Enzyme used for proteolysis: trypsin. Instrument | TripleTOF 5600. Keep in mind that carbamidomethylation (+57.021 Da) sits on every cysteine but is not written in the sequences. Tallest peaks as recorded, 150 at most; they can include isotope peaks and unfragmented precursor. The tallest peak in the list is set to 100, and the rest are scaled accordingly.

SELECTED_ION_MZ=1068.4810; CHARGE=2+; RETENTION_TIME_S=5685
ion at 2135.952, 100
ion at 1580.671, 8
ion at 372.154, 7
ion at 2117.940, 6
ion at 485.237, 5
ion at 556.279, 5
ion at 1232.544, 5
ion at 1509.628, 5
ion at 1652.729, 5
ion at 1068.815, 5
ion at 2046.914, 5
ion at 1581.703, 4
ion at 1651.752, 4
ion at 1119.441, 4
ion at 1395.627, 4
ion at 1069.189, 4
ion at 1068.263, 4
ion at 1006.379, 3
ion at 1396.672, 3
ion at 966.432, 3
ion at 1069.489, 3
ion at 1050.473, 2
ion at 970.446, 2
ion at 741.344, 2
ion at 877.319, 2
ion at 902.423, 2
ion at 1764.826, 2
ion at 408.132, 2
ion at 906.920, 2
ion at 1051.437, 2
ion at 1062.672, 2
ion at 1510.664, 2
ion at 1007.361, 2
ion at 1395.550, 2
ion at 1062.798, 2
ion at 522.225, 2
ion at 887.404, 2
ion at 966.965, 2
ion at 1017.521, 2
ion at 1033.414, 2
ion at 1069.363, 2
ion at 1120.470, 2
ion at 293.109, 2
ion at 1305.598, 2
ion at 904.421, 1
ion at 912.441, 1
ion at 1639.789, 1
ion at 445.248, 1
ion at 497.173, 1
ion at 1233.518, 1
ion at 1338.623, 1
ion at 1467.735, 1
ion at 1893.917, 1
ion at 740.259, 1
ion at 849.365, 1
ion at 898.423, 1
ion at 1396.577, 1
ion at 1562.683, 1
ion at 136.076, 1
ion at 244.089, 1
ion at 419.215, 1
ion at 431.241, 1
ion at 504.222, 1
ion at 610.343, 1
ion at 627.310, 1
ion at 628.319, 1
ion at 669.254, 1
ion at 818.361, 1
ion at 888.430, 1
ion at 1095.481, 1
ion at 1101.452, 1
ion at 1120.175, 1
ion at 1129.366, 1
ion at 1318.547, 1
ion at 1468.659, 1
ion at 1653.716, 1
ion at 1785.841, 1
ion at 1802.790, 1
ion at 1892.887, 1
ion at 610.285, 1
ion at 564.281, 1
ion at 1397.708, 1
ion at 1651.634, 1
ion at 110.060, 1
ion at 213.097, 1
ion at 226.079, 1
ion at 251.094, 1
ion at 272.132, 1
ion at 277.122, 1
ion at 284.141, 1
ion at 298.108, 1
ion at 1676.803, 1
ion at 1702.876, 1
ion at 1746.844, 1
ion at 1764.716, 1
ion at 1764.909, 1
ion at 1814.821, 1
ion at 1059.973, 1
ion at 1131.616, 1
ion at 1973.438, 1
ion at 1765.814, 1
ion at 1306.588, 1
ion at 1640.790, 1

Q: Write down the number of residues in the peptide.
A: Number of residues: 19.

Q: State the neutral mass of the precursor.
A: It is 2134.947 Da, since (m/z − 1.00728) × 2 gives that value.

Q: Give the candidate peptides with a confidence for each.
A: NEQLAANYLLEHAGDYEDA, 0.99

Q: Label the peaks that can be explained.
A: 136.076 immonium Y | 226.079 b2-H2O | 244.089 b2 | 372.154 b3 | 485.237 b4 | 556.279 b5 | 610.285 b6-NH3 | 627.310 b6 | 740.259 y7 | 741.344 b7 | 877.319 y8 | 887.404 b8-NH3 | 904.421 b8 | 966.432 b17++ | 1006.379 y9 | 1017.521 b9 | 1059.973 p-NH3++ | 1101.452 y10-H2O | 1119.441 y10 | 1232.544 y11 | 1395.627 y12 | 1396.672 b12 | 1467.735 b13 | 1509.628 y13 | 1562.683 y14-H2O | 1580.671 y14 | 1639.789 b15 | 1640.790 b15 isotope | 1651.752 y15 | 1764.826 y16 | 1765.814 y16 isotope | 1785.841 b16-NH3 | 1892.887 y17 | 2046.914 b18 | 2135.952 p

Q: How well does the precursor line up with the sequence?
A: Calculation gives m/z 1068.4794, hence an error of +1.5 ppm.